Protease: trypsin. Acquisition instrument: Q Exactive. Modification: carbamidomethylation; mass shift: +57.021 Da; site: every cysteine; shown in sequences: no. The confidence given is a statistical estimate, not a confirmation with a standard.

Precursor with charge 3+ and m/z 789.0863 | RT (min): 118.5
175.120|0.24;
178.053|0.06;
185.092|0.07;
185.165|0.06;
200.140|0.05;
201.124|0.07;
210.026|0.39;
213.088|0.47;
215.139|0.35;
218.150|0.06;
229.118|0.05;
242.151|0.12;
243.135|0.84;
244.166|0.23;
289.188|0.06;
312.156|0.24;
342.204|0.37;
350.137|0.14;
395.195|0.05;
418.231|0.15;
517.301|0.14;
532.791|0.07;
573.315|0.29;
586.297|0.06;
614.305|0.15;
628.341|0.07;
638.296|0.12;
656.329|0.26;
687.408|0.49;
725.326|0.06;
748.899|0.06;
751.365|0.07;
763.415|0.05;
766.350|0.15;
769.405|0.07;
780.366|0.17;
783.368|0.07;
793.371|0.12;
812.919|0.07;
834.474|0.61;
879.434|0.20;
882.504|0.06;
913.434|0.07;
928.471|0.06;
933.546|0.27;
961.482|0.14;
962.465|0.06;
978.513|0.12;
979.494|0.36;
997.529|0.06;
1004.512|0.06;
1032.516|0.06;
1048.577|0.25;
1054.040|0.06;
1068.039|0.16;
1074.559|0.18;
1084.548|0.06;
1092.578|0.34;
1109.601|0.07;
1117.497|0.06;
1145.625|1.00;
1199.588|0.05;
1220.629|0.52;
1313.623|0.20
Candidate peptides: {"LEVIGNHDTLQPDVFGLVEAAK": "almost certain"}
Molecular formula: C106H169N27O34 | Calculated mass: 2364.2325 Da | Mass error: +1.9 ppm | Explained intensity: 66% | Neutral mass: 2364.237 Da | Order not shown by the fragments: L1-E2, I4-H7, D8-T9, G16-L17, A21-K22
Interpreted peaks: 218.150 y2, 289.188 y3, 418.231 y4, 517.301 y5, 687.408 y7, 834.474 y8, 933.546 y9, 1048.577 y10, 1145.625 y11, 573.315 y11++, 243.135 b2, 342.204 b3, 763.415 b7, 979.494 b9, 1092.578 b10, 1220.629 b11, 1074.559 b20++, 200.140 y2-H2O, 201.124 y2-NH3, 628.341 y12-H2O++, 961.482 b9-H2O, 962.465 b9-NH3, 215.139 a2, 185.092 int. PD-CO, 213.088 int. PD, 229.118 int. EV, 242.151 int. LQ, 312.156 int. PDV